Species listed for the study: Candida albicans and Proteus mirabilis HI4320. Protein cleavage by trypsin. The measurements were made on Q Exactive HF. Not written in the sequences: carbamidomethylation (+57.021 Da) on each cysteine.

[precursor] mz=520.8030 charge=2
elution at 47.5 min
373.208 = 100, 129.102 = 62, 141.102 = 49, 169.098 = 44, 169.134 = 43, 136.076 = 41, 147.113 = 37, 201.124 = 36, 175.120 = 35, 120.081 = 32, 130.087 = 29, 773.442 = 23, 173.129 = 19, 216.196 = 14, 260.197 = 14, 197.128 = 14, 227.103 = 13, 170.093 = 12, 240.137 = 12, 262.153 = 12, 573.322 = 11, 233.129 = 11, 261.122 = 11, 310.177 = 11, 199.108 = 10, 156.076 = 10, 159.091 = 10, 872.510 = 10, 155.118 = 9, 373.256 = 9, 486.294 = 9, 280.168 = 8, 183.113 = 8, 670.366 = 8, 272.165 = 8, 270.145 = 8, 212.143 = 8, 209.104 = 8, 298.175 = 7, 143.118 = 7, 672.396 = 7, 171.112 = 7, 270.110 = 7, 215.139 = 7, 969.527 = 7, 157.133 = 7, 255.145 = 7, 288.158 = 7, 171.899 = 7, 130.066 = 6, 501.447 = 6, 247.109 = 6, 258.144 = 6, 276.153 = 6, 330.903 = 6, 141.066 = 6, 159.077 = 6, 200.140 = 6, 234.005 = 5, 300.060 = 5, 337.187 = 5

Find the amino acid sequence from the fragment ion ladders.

The precursor, m/z 520.8030 with charge state 2+, has neutral mass 1039.591 Da.

For the y series, read from the C-terminus and start from water plus a proton (19.018):
y1 147.113: +128.095 = K
y2 276.153: +129.040 = E
y3 373.208: +97.055 = P
y4 486.294: +113.086 = L/I
y5 573.322: +87.028 = S
y6 672.396: +99.074 = V
y7 773.442: +101.046 = T
y8 872.510: +99.068 = V
The gap from the last y ion to the whole peptide (MH+) is 168.09, which corresponds to a gap that could be A + P

Combined: [168.09]VTVSLPEK. These steps give only the mass of each gap. Leu and Ile weigh the same, so both are written L.

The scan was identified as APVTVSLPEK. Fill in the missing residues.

Gap 168.09 -> AP (168.090)
The peptide's calculated mass is 1039.591 Da.

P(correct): 0.99
Fragment matches:
y1+ 147.113
y2+ 276.153
y3+ 373.208
y4+ 486.294
y5+ 573.322
y6+ 672.396
y7+ 773.442
y8+ 872.510
b2+ 169.098
y1-H2O+ 129.102
y1-NH3+ 130.087
y2-H2O+ 258.144
a2+ 141.102
int TVS-H2O 270.145
int PVT-H2O 280.168
int TVS 288.158
int PVT 298.175